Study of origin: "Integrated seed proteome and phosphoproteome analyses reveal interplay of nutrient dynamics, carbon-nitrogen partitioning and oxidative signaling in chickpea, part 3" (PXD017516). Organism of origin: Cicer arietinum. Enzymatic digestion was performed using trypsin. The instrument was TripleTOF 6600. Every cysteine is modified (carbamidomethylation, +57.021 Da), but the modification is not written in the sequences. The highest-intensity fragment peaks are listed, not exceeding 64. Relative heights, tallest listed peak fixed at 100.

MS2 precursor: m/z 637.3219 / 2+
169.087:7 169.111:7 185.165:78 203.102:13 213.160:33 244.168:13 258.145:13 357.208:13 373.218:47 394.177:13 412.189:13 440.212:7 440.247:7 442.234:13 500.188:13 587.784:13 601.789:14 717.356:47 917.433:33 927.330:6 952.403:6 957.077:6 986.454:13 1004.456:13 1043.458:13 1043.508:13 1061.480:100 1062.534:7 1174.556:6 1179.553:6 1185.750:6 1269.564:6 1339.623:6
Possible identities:
- VLGSEATQDPTR [confident, 99%]
Mods: none | Monoisotopic mass: 1272.6310 Da | Precursor error: -1.4 ppm | Intensity explained: 70% | Bonds covered: 6 of 11 | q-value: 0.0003 | Protein match: Protein RDM16 isoform X1 (LOC101501687, A0A1S3E4A5) | Position in protein: 643-654 | Precursor neutral mass: 1272.629 Da | Residues the ladder does not order: E5-A6, T7-D9, P10-R12
Labelled peaks:
373.218	y_3
717.356	y_6
917.433	y_8
1004.456	y_9
1061.480	y_10
1174.556	y_11
587.784	y_11(2+)
213.160	b_2
357.208	b_4
986.454	y_9-18
1043.458	y_10-18
185.165	a_2
258.145	internal-LGS